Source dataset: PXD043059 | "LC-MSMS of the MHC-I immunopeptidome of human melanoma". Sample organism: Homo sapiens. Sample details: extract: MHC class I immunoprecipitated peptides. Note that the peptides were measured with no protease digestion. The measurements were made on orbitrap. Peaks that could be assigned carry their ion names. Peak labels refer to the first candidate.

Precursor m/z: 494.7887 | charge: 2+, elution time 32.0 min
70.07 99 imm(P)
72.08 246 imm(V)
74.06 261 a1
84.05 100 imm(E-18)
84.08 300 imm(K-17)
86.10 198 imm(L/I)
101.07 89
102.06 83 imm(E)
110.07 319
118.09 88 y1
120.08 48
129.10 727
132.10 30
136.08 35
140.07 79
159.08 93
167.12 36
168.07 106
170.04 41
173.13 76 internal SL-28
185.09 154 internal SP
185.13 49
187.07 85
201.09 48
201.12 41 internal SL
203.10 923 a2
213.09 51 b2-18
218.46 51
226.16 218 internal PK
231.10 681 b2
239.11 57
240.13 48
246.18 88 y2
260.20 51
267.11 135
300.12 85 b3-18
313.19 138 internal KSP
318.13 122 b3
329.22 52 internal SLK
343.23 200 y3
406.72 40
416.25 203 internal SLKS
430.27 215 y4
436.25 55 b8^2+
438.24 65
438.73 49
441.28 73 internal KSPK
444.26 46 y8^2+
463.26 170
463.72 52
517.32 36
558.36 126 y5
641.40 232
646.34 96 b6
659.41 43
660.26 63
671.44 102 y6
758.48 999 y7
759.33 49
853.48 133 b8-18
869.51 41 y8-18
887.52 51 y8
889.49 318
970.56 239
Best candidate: TESLKSPKV
Confidence in the match: 99%
Mods: none
Chemical formula: C43H77N11O15
Theoretical neutral mass: 987.5601 Da
Error: +2.8 ppm
Intensity explained: 65%
Source protein: Thioredoxin domain-containing protein 15 (TXNDC15, Q96J42)
Taxon: Homo sapiens
Order taken from the database: none